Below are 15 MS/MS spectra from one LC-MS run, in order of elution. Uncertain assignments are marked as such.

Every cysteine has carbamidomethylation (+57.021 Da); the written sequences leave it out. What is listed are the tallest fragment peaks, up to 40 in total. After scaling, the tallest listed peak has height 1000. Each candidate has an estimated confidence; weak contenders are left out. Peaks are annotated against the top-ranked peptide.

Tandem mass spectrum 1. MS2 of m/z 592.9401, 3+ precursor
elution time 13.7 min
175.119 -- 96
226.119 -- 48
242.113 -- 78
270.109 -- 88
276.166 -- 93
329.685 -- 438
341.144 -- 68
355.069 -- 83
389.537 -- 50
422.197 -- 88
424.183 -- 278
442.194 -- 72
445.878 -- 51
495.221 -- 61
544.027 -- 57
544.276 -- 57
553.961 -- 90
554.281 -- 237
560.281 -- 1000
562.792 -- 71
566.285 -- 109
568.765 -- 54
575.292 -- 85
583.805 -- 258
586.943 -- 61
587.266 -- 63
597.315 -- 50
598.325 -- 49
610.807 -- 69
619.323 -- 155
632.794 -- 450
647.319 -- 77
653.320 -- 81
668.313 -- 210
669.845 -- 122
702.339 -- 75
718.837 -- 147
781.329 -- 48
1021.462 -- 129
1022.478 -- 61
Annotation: y1 at 175.119, APG internal at 226.119, a3 at 242.113, b3 at 270.109, y2 at 276.166, y5++ at 329.685, b4 at 341.144, b5-H2O at 424.183, b5 at 442.194, b6-H2O at 495.221, parent-H3PO4+++ at 560.281, y10-H3PO4++ at 583.805, parent-NH3+++ at 587.266, y11-H3PO4++ at 619.323, y10++ at 632.794, y11++ at 668.313, y12-H3PO4++ at 669.845, b14-H3PO4++ at 702.339, y12++ at 718.837, b11-H3PO4 at 1021.462
Candidate: [Gln->pyro-Glu]-QASATAPGRES[Phospho]PRETR 0.90
Precursor error: +1.8 ppm
Explained intensity: 72%
Bond coverage: 7 of 15
Protein: Protein bassoon (Bsn, O88737)
Organism: Mus musculus
Precursor neutral mass: 1775.798 Da
Residues the ladder does not order: Q1-S3, P7-S11, P12-E14

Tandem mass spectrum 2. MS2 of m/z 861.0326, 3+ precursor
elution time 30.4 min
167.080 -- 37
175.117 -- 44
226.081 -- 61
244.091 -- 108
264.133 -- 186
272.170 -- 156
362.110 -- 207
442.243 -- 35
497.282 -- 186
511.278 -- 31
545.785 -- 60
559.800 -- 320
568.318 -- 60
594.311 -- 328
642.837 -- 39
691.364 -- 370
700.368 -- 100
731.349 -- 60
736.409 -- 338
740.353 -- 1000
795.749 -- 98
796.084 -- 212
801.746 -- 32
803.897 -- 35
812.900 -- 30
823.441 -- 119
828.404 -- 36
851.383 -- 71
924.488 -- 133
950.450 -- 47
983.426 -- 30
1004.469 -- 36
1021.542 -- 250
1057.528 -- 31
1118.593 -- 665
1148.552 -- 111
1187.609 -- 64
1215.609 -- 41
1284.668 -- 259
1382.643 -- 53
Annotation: y1 at 175.117, y8 at 851.383, y9 at 950.450, y11 at 1148.552
Candidate: EQGT[Phospho]ESRSST[Phospho]PLPTVSSSAENTR 0.10; alternatively EQGTESRSS[Phospho]T[Phospho]PLPTVSSSAENTR 0.10; alternatively EQGTES[Phospho]RSST[Phospho]PLPTVSSSAENTR 0.10; alternatively EQGTESRS[Phospho]ST[Phospho]PLPTVSSSAENTR 0.10; alternatively something unlisted 0.60
The fragments leave the site open.
Precursor neutral mass: 2580.076 Da

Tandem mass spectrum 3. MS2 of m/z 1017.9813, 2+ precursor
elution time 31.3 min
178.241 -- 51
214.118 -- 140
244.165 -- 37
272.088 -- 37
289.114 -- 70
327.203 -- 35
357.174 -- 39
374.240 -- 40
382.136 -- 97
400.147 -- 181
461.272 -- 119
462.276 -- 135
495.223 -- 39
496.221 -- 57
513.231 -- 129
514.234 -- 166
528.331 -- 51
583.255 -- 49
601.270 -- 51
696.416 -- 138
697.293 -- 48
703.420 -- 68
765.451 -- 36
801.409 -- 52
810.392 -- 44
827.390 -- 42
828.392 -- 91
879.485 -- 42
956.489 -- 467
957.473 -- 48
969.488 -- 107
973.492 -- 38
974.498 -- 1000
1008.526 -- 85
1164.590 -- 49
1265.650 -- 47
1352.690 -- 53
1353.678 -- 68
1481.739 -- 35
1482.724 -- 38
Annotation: b2 at 214.118, y2 at 244.165, b3 at 327.203, y5 at 528.331, y7 at 696.416, y9-H3PO4 at 879.485, y10-H3PO4 at 1008.526, y13-H3PO4 at 1265.650, y14-H3PO4 at 1352.690, y15-H3PO4 at 1481.739
Candidate: VNLEESTGVENS[Phospho]PAGARPK 0.99
Precursor error: +3.0 ppm
Explained intensity: 16%
Bond coverage: 5 of 18
Protein: Sec1 family domain-containing protein 1 (Scfd1, Q8BRF7)
Organism: Mus musculus
Precursor neutral mass: 2033.948 Da
Residues the ladder does not order: V1-N2, E4-S12, P13-A14, G15-R17, P18-K19

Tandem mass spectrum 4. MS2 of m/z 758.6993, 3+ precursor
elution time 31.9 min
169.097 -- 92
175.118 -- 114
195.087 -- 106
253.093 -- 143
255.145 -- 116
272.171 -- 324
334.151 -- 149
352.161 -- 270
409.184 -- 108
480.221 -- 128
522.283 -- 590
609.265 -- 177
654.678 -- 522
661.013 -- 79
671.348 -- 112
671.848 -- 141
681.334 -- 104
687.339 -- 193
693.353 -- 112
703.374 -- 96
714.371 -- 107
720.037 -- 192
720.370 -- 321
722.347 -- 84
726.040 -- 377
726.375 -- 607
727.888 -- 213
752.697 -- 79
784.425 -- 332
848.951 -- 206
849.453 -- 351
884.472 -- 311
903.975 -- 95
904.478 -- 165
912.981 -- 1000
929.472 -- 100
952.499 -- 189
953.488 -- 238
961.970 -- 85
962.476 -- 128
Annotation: y1 at 175.118, HG internal at 195.087, DH internal at 253.093, y2-NH3 at 255.145, y2 at 272.171, b3-H2O at 334.151, b3 at 352.161, b4 at 409.184, b5 at 480.221, y10++ at 522.283, b6 at 609.265, y13-H3PO4++ at 671.348, y13-H3PO4++ 13C at 671.848, y19+++ at 687.339, y7 at 703.374, b7 at 722.347, parent-H3PO4+++ at 726.040, parent-H3PO4+++ 13C at 726.375, y14-H3PO4++ at 727.888, parent-H2O+++ at 752.697, y15-H3PO4++ at 784.425, y16-H3PO4++ at 848.951, y16-H3PO4++ 13C at 849.453, y17-H3PO4++ at 884.472, y18-H3PO4++ at 912.981, y9-NH3 at 929.472, y18++ at 961.970, y18++ 13C at 962.476
Candidate: VDHGAEIITQS[Phospho]PSRSSVASPR 0.85; alternatively VDHGAEIIT[Phospho]QSPSRSSVASPR 0.15
The fragments leave the site open.
Precursor error: -1.8 ppm
Explained intensity: 75%
Bond coverage: 10 of 20
Protein: Microtubule-associated protein 2 (Map2, P20357)
Organism: Mus musculus
Precursor neutral mass: 2273.076 Da
Residues the ladder does not order: V1-D2, I8-S11, P12-R14, S15-S19

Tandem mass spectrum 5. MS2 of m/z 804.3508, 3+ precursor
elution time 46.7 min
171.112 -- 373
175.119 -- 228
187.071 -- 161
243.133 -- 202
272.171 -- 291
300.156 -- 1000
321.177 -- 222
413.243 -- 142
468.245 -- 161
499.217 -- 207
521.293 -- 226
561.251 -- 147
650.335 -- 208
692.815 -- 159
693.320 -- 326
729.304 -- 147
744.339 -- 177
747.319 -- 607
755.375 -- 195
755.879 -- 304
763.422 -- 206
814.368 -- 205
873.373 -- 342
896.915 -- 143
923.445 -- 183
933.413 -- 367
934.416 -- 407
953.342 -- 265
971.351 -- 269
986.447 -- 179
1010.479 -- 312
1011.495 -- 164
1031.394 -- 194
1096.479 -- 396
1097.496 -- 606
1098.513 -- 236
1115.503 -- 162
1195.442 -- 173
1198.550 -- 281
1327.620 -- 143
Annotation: y3 at 321.177, y5 at 521.293, y6 at 650.335, b7-H3PO4 at 744.339, y7 at 763.422, b8-H3PO4 at 873.373, y8 at 923.445, b8-H2O at 953.342, b8 at 971.351, b9-H3PO4 at 986.447, y9 at 1010.479, y10 at 1097.496, b10-H3PO4 at 1115.503, b10-H2O at 1195.442, y11 at 1198.550, y12 at 1327.620
Candidate: ESSRSS[Phospho]QEIETSSCLESLSSK 0.25; alternatively ESSRS[Phospho]SQEIETSSCLESLSSK 0.25; alternatively ESS[Phospho]RSSQEIETSSCLESLSSK 0.25; alternatively ES[Phospho]SRSSQEIETSSCLESLSSK 0.20
The fragments leave the site open.
Protein: Signal-induced proliferation-associated 1-like protein 1 (Sipa1l1, Q8C0T5)
Organism: Mus musculus
Precursor neutral mass: 2410.031 Da

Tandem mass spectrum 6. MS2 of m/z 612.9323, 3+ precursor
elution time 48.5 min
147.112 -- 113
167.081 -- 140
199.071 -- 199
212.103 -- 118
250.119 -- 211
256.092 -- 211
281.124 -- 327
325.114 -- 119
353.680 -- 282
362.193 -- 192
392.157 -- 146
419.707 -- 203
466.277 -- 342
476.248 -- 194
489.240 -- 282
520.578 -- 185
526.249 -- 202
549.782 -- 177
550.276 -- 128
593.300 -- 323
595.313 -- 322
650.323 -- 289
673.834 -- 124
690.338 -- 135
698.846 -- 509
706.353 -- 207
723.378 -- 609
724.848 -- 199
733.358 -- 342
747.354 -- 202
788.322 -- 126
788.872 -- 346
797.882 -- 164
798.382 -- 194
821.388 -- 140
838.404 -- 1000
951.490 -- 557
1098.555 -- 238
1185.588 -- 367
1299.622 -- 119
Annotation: y1 at 147.112, PN internal at 212.103, b3-H2O at 256.092, y5-NH3++ at 353.680, y5++ at 362.193, y6++ at 419.707, y3 at 466.277, y7++ at 476.248, y8++ at 549.782, y9++ at 593.300, y10++ at 650.323, y11-NH3++ at 690.338, y11++ at 698.846, y5-NH3 at 706.353, y5 at 723.378, y12-H3PO4++ at 733.358, b8-H3PO4 at 788.322, y13-H3PO4++ at 797.882, y13-H3PO4++ 13C at 798.382, y6 at 838.404, y7 at 951.490, y8 at 1098.555, y9 at 1185.588, y10 at 1299.622
Candidate: GSES[Phospho]PNSFLDQEYRK 0.98
Precursor error: +1.3 ppm
Explained intensity: 68%
Bond coverage: 9 of 14
Protein: Connector enhancer of kinase suppressor of ras 2 (Cnksr2, Q80YA9)
Organism: Mus musculus
Precursor neutral mass: 1835.775 Da
Residues the ladder does not order: G1-S4, Q11-E12, Y13-R14

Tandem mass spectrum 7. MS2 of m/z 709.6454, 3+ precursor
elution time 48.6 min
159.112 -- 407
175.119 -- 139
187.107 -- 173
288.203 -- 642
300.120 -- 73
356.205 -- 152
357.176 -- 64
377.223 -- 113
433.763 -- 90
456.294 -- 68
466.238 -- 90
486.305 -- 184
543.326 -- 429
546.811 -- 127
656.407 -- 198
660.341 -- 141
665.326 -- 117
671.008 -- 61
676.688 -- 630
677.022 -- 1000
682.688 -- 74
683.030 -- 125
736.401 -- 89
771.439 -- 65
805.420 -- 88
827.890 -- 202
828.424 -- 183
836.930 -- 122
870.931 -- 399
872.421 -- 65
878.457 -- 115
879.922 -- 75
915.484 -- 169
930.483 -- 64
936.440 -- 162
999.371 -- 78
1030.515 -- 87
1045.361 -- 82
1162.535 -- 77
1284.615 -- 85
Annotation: a2 at 159.112, y1 at 175.119, b2 at 187.107, PSD internal at 300.120, b4-H2O at 357.176, y4 at 486.305, y5 at 543.326, y6 at 656.407, y7 at 771.439, y17-H3PO4++ at 827.890, y9 at 915.484, y10 at 1030.515, y13-H3PO4 at 1284.615
Candidate: SVSTPSDAGS[Phospho]QDSGDLGPLTR 0.60; alternatively SVSTPS[Phospho]DAGSQDSGDLGPLTR 0.15; alternatively SVST[Phospho]PSDAGSQDSGDLGPLTR 0.10; alternatively SVS[Phospho]TPSDAGSQDSGDLGPLTR 0.05
The fragments leave the site open.
Protein: Cytoplasmic dynein 1 intermediate chain 1 (Dync1i1, O88485)
Organism: Mus musculus
Precursor neutral mass: 2125.914 Da

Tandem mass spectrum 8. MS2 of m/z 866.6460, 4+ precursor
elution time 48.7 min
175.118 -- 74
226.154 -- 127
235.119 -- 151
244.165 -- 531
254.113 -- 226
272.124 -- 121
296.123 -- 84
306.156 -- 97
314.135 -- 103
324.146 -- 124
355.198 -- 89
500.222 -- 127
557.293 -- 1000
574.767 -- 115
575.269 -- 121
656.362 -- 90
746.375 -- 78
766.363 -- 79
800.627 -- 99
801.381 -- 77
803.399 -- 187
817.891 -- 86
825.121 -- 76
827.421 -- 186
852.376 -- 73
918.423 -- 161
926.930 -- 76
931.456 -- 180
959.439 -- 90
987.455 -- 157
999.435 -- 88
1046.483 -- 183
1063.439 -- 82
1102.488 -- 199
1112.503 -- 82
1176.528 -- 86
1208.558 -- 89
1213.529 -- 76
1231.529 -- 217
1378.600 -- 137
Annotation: y1 at 175.118, EAA-H2O internal at 254.113, EAA internal at 272.124, SPE-H2O internal at 296.123, b3 at 306.156, SPE internal at 314.135, b5-H2O at 575.269, y8 at 746.375, y15++ at 766.363, y9 at 803.399, y18-NH3++ at 918.423, y18++ at 926.930, y10 at 931.456, y11 at 1046.483, y24-NH3++ at 1208.558
Candidate: APHWTSAS[Phospho]LTEAAAHPHSPEMKDQGGAGEGLSR 0.30; alternatively APHWTS[Phospho]ASLTEAAAHPHSPEMKDQGGAGEGLSR 0.20; alternatively APHWT[Phospho]SASLTEAAAHPHSPEMKDQGGAGEGLSR 0.20; alternatively APHWTSASLT[Phospho]EAAAHPHSPEMKDQGGAGEGLSR 0.15; alternatively something unlisted 0.15
The fragments leave the site open.
Precursor neutral mass: 3462.555 Da

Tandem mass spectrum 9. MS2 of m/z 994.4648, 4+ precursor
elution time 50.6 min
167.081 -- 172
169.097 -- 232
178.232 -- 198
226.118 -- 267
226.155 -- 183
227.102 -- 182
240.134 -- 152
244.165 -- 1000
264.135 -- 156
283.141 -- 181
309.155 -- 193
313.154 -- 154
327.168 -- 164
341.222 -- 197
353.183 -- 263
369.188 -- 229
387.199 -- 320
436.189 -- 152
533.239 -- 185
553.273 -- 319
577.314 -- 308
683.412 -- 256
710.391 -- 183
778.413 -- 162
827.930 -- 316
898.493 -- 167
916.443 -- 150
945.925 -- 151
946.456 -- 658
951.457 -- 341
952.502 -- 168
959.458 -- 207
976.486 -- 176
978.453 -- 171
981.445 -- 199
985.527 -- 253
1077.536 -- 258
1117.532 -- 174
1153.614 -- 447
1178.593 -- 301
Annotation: PGA internal at 226.118, y2-H2O at 226.155, PAA internal at 240.134, y2 at 244.165, b3-NH3 at 283.141, PGAT internal at 327.168, b4-H2O at 369.188, b4 at 387.199, b6-H3PO4 at 553.273, y13++ at 577.314, y7 at 683.412, y10 at 898.493, b10-H3PO4 at 959.458, y11 at 985.527, y13 at 1153.614
Candidate: GNKSPS[Phospho]PPPDGS[Phospho]PAATPEIRVNHEPEPASGASPGATIPK 0.25; alternatively GNKSPS[Phospho]PPPDGSPAAT[Phospho]PEIRVNHEPEPASGASPGATIPK 0.15; alternatively GNKS[Phospho]PSPPPDGS[Phospho]PAATPEIRVNHEPEPASGASPGATIPK 0.05; alternatively something unlisted 0.55
The fragments leave the site open.
Precursor neutral mass: 3973.830 Da

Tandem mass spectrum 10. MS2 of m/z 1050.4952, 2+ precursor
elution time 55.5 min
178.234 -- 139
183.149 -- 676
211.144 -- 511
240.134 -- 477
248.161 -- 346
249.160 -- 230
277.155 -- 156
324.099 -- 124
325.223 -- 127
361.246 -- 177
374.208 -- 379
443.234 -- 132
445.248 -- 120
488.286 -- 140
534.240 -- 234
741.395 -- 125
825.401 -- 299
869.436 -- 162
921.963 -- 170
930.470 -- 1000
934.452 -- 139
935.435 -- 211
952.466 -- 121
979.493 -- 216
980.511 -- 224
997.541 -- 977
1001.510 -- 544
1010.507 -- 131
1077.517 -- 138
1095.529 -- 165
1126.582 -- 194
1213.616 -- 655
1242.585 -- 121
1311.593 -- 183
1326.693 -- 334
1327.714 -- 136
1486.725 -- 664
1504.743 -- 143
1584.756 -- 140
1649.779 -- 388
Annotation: PL-CO internal at 183.149, PL internal at 211.144, b3 at 240.134, y2 at 248.161, LY-CO internal at 249.160, LY internal at 277.155, y3 at 361.246, PLY internal at 374.208, APLY internal at 445.248, PLYC internal at 534.240, y14-H3PO4++ at 825.401, y16-H3PO4++ at 930.470, y9-H3PO4 at 997.541, parent-H3PO4++ at 1001.510, y9-H2O at 1077.517, y9 at 1095.529, y10-H3PO4 at 1126.582, y11-H3PO4 at 1213.616, y11 at 1311.593, y12-H3PO4 at 1326.693, y13-H3PO4 at 1486.725, y14-H3PO4 at 1649.779
Candidate: AAPLYCLSEPRGS[Phospho]QELTK 0.99
Precursor error: -0.0 ppm
Explained intensity: 77%
Bond coverage: 5 of 17
Protein: Junctional cadherin 5-associated protein (Jcad, Q5DTX6)
Organism: Mus musculus
Precursor neutral mass: 2098.976 Da
Residues the ladder does not order: A1-P3, L4-L7, S8-E9, P10-E15, T17-K18

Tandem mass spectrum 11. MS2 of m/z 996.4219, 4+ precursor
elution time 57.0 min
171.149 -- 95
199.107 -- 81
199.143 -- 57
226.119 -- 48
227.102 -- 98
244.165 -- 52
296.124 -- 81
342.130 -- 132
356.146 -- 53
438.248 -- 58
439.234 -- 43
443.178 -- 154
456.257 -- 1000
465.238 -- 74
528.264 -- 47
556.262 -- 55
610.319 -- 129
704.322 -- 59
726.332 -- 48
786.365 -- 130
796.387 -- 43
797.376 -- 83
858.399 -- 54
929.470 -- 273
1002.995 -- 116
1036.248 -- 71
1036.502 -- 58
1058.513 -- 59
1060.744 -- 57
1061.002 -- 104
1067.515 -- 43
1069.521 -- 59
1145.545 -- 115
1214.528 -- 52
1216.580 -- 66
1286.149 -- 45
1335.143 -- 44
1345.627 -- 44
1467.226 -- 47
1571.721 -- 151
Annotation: a2 at 171.149, b2 at 199.143, PED internal at 342.130, PEE internal at 356.146, y4-H2O at 438.248, y4-NH3 at 439.234, y4 at 456.257, y13++ at 704.322, y7 at 797.376, b7 at 858.399
Candidate: VVETQWDVSSAAS[Phospho]PES[Phospho]PEECARPEEPASPEDPPSR 0.15; alternatively VVETQWDVSSAAS[Phospho]PESPEECARPEEPAS[Phospho]PEDPPSR 0.10; alternatively VVETQWDVSSAASPES[Phospho]PEECARPEEPAS[Phospho]PEDPPSR 0.10; alternatively something unlisted 0.65
The fragments leave the site open.
Precursor neutral mass: 3981.658 Da

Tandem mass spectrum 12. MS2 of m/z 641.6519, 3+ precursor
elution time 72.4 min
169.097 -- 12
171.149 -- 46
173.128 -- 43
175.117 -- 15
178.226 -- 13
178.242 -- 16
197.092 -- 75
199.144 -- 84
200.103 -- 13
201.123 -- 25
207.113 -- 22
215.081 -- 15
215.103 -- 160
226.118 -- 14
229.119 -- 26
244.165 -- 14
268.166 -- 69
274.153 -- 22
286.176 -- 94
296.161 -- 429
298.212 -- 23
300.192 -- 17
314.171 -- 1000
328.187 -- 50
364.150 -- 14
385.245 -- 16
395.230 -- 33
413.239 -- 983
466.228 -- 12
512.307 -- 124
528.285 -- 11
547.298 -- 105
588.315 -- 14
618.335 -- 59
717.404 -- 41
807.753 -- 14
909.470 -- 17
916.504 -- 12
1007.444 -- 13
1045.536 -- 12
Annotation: y1 at 175.117, y5++ at 274.153, y5 at 547.298, y6 at 618.335, y7 at 717.404, b10-H3PO4 at 909.470, y9 at 916.504, b10 at 1007.444, y10 at 1045.536
Candidate: AASTLGS[Phospho]PLEAQVAPGFAR 0.70; alternatively AAS[Phospho]TLGSPLEAQVAPGFAR 0.10; alternatively AAST[Phospho]LGSPLEAQVAPGFAR 0.10
The fragments leave the site open.
Protein: Brain-enriched guanylate kinase-associated protein (Begain, Q68EF6)
Organism: Mus musculus
Precursor neutral mass: 1921.934 Da

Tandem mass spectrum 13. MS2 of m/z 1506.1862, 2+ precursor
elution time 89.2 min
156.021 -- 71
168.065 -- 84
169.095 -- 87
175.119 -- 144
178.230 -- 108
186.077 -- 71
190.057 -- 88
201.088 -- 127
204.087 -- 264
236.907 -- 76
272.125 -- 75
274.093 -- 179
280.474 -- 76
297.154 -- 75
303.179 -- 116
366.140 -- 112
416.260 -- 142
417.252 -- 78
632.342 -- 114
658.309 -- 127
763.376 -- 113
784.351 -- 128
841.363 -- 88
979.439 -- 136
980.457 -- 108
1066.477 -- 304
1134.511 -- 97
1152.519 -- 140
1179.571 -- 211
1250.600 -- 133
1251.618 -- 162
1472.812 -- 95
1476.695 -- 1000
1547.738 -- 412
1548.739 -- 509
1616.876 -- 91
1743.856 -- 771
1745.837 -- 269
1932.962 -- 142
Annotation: y1 at 175.119, b2 at 201.088, b3 at 272.125, y3 at 303.179, y4 at 416.260, y6 at 632.342, b7 at 658.309, y7 at 763.376, b9-H3PO4 at 784.351, y9 at 979.439, y10 at 1066.477, y11 at 1179.571, y12 at 1250.600, y14 at 1476.695, y15 at 1547.738, y15 13C at 1548.739, y17 at 1743.856
Candidate: AEAESGLGS[Phospho]PTSTPVAPEALSSEMSELGAR 0.70; alternatively AEAESGLGSPTST[Phospho]PVAPEALSSEMSELGAR 0.15; alternatively AEAESGLGSPTS[Phospho]TPVAPEALSSEMSELGAR 0.05; alternatively AEAESGLGSPT[Phospho]STPVAPEALSSEMSELGAR 0.05
The fragments leave the site open.
Protein: Calmodulin-regulated spectrin-associated protein 3 (Camsap3, Q80VC9)
Organism: Mus musculus
Precursor neutral mass: 3010.358 Da

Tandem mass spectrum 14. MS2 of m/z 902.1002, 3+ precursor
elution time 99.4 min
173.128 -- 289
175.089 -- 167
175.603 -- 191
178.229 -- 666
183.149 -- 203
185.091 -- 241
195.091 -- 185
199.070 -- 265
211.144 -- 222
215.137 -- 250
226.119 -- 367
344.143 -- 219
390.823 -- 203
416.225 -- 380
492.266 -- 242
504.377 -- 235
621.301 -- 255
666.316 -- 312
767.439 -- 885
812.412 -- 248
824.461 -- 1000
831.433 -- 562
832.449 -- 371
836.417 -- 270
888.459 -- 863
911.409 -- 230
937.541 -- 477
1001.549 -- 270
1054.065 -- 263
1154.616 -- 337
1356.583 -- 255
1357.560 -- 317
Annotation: y7++ at 416.225, y4 at 492.266, y5 at 621.301, b6 at 666.316, y7-CH4SO at 767.439, b8-H3PO4 at 812.412, y8-CH4SO at 824.461, y7 at 831.433, y8 at 888.459, y9-CH4SO at 937.541, y9 at 1001.549, b12-H2O at 1356.583, b12-NH3 at 1357.560
Candidate: KGS[Phospho]LSIEDTFESISELGPLELM[Oxidation]GR 0.40; alternatively KGSLS[Phospho]IEDTFESISELGPLELM[Oxidation]GR 0.35; alternatively KGSLSIEDTFESIS[Phospho]ELGPLELM[Oxidation]GR 0.10; alternatively something unlisted 0.15
The fragments leave the site open.
Protein: Synaptotagmin-12 (Syt12, Q920N7)
Organism: Mus musculus
Precursor neutral mass: 2703.279 Da

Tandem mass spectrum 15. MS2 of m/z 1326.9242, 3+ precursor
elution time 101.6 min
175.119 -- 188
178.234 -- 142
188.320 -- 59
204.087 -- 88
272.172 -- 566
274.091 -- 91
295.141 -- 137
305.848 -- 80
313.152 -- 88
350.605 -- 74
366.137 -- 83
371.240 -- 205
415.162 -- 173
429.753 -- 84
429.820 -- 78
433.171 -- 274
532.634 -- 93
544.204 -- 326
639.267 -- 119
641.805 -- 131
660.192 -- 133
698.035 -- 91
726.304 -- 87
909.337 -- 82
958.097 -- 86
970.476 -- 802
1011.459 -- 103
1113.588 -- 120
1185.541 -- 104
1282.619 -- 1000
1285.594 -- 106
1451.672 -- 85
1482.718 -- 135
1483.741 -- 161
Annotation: y1 at 175.119, y2 at 272.172, PSQ-H2O internal at 295.141, PSQ internal at 313.152, y3 at 371.240, b4-H3PO4 at 433.171, b5 at 660.192, y8 at 970.476, y11 at 1282.619
Candidate: [Acetyl]-SSS[Phospho]FELSVQDLNDLLSDGSGCYSLPSQPCNEVVPR 0.25; alternatively [Acetyl]-SS[Phospho]SFELSVQDLNDLLSDGSGCYSLPSQPCNEVVPR 0.20; alternatively [Acetyl]-S[Phospho]SSFELSVQDLNDLLSDGSGCYSLPSQPCNEVVPR 0.15; alternatively something unlisted 0.40
The fragments leave the site open.
Precursor neutral mass: 3977.751 Da

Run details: The material is from Mus musculus. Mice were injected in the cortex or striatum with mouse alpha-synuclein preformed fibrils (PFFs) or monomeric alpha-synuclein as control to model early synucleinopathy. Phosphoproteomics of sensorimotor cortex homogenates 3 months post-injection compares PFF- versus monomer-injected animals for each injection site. Conditions of this sample: strain: C57; material: sensorimotor cortex homogenate; treatment: alpha-synuclein preformed fibrils; time: 3 months post-injection; extract: phosphopeptide enrichment (PolyMAC). Digestion of the proteins employed trypsin. Fragmentation by HCD; spectra measured on Orbitrap Fusion Lumos.